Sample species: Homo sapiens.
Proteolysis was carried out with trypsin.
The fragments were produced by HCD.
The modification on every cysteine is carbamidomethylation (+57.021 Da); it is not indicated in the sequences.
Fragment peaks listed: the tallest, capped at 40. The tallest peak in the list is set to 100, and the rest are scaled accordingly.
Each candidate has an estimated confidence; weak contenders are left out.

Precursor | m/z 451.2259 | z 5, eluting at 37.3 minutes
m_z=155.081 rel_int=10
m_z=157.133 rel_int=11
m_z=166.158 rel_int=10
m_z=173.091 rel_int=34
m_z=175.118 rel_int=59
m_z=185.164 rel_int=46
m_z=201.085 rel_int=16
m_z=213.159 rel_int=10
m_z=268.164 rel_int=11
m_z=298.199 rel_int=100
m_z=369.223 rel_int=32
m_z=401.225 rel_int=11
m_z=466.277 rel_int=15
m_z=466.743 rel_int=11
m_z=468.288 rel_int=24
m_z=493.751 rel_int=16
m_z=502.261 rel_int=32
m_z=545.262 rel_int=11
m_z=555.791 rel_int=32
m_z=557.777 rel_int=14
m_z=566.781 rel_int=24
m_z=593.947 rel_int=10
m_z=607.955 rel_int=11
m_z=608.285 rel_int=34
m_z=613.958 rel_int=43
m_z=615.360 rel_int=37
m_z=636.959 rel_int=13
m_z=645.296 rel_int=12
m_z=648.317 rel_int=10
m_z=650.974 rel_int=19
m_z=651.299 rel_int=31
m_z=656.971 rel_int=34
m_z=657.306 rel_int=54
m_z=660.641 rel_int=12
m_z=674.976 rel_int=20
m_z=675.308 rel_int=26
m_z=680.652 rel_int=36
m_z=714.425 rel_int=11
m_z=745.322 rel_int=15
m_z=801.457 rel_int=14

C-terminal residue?
R = arginine.

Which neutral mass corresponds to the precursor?
M = (m/z − 1.00728) × 5 = 2251.093 Da.

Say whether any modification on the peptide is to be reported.
No modification to report.

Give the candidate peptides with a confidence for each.
VLAEMREQYEAMAERNRR
Estimated probability: 0.99
Other contenders: none found

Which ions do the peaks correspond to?
y1 at 175.118, y6^2+ at 401.225, y7^2+ at 466.743, y8^2+ at 502.261, y9^2+ at 566.781, y10^2+ at 648.317, y14^3+ at 613.958, y15^3+ at 656.971, y16^3+ at 680.652, b2 at 213.159, y8-17^2+ at 493.751, y9-18^2+ at 557.777, a2 at 185.164, y15^3+ isotope at 657.306

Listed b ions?
b2.

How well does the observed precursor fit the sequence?
m/z calculated: 451.2263. Resulting error: -0.8 ppm.